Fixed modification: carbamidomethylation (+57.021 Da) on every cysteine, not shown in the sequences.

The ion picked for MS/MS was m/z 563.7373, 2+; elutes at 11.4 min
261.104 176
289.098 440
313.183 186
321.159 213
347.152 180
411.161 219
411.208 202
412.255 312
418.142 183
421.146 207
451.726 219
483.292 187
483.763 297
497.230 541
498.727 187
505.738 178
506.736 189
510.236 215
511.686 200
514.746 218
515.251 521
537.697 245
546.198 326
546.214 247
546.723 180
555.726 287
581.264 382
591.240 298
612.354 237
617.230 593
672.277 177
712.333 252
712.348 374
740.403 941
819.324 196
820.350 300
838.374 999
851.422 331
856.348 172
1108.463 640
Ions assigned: {"a2": 261.10, "b2": 289.10, "y3-H3PO4": 313.18, "y3": 411.16, "y4-H3PO4": 412.26, "b3": 418.14, "y5-H3PO4": 483.29, "y4": 510.24, "prec-H3PO4²⁺": 514.75, "b4": 546.20, "y5": 581.26, "b5": 617.23, "y7-H3PO4": 740.40, "y7-H2O": 820.35, "y7": 838.37}
Best match: CQEQAVS(ph)PK, very high
Modifications: phosphorylation on S7
Monoisotopic mass: 1125.4526 Da
Error: +6.6 ppm
Share of listed intensity explained: 46%
Cleavages seen: 5 of 8
From protein: RAB6-interacting golgin (GORAB, Q5T7V8)
Taxon: Homo sapiens
Measured neutral mass: 1125.460 Da
Residues whose order the peaks leave open: C1-Q2, S7-K9

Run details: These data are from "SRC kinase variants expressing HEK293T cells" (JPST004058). The material is from Homo sapiens. Protease for the digest: trypsin.